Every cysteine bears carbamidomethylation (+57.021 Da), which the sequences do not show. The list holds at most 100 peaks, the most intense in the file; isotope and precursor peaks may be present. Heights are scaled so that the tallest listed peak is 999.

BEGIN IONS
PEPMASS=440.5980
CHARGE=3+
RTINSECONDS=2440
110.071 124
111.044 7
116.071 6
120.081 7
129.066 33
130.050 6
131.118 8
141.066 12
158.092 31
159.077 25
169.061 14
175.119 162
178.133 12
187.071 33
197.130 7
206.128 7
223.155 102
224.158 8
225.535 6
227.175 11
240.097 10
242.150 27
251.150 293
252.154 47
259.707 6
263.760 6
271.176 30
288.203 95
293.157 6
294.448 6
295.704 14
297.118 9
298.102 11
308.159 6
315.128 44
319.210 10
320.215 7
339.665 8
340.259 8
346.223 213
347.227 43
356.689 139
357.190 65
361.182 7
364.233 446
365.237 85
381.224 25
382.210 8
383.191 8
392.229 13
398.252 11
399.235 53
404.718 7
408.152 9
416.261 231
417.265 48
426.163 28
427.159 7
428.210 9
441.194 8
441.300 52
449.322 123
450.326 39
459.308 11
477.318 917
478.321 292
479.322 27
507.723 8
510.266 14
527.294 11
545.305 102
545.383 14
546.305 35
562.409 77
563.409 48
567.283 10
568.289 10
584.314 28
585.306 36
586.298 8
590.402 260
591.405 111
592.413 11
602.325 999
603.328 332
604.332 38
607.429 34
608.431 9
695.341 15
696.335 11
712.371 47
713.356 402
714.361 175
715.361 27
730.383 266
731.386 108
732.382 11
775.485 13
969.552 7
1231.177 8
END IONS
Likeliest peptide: HLLLLQGEQLR
Probability correct: 0.99
Close rivals: n/a
Theoretical neutral mass: 1318.7721 Da | Precursor error: +0.0 ppm | Explained intensity: 93% | From protein: Kallikrein-10 (KLK10, O43240) | Location: 100-110 | Protein's organism: Homo sapiens | Measured neutral mass: 1318.772 Da | Residues the ladder does not order: H1-L2
Peaks accounted for: 175.119 is y1, 288.203 is y2, 416.261 is y3, 545.305 is y4, 602.325 is y5, 730.383 is y6, 251.150 is b2, 364.233 is b3, 477.318 is b4, 590.402 is b5, 295.704 is b5^2+, 775.485 is b7, 158.092 is y1-NH3, 271.176 is y2-NH3, 398.252 is y3-H2O, 399.235 is y3-NH3, 527.294 is y4-H2O, 584.314 is y5-H2O, 712.371 is y6-H2O, 713.356 is y6-NH3, 356.689 is y6-H2O^2+, 346.223 is b3-H2O, 459.308 is b4-H2O, 223.155 is a2, 449.322 is a4, 562.409 is a5, 159.077 is int(GE-CO), 169.061 is int(GE-H2O), 187.071 is int(GE), 227.175 is int(LL), 242.150 is int(LQ), 297.118 is int(QGE-H2O), 315.128 is int(QGE), 340.259 is int(LLL), 428.210 is int(LQGE), 110.071 is imm H, 224.158 is a2 M+1, 252.154 is b2 M+1, 347.227 is b3-H2O M+1, 357.190 is y6-H2O^2+ M+1, 365.237 is b3 M+1, 417.265 is y3 M+1, 450.326 is a4 M+1, 478.321 is b4 M+1, 479.322 is b4 M+2, 546.305 is y4 M+1, 563.409 is a5 M+1, 591.405 is b5 M+1, 592.413 is b5 M+2, 603.328 is y5 M+1, 604.332 is y5 M+2, 714.361 is y6-NH3 M+1, 715.361 is y6-NH3 M+2, 731.386 is y6 M+1

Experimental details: The sample originates from Homo sapiens. Fragmentation type: HCD.